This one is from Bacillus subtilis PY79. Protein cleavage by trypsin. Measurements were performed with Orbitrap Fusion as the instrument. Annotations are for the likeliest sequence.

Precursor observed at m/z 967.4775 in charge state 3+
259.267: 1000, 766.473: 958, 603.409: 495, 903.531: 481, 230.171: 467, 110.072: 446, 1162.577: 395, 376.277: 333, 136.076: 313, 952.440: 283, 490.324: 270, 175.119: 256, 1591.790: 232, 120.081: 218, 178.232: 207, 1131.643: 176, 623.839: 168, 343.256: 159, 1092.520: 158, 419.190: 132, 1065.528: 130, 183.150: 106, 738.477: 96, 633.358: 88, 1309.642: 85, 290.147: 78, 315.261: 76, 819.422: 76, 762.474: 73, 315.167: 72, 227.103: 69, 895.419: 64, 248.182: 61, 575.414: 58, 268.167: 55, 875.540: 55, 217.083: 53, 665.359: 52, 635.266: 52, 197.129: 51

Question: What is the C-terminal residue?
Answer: R, that is, arginine.

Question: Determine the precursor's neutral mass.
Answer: (m/z − 1.00728) × 3 = 2899.411 Da.

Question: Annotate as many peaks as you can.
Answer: 110.072 imm(H); 120.081 imm(F); 136.076 imm(Y); 175.119 y1; 217.083 int(DT); 230.171 cleaved tag; 268.167 int(PIG); 290.147 y2; 315.261 a1; 343.256 b1; 419.190 y3; 490.324 b2; 575.414 a3; 603.409 b3; 623.839 b8 2+; 635.266 y5; 665.359 b9-H2O 2+; 738.477 a4; 766.473 b4; 875.540 a5; 895.419 y7; 903.531 b5; 952.440 y8; 1065.528 y9; 1131.643 b7; 1162.577 y10; 1309.642 y11; 1591.790 b11

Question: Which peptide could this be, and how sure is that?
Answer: {"[TMT6plex]-IFIYHIDDTEDFPIGFLTDEDR": "secure"}

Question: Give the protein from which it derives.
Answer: Inosose isomerase (iolI, P42419), residues 196 to 217.

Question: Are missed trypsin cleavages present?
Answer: There are none.

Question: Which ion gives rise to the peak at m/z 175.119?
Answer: For m/z 175.119, the assignment is y1: the last residue (R), charge 1+.

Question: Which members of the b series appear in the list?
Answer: b1, b2, b3, b4, b5, b7, b8 and b11.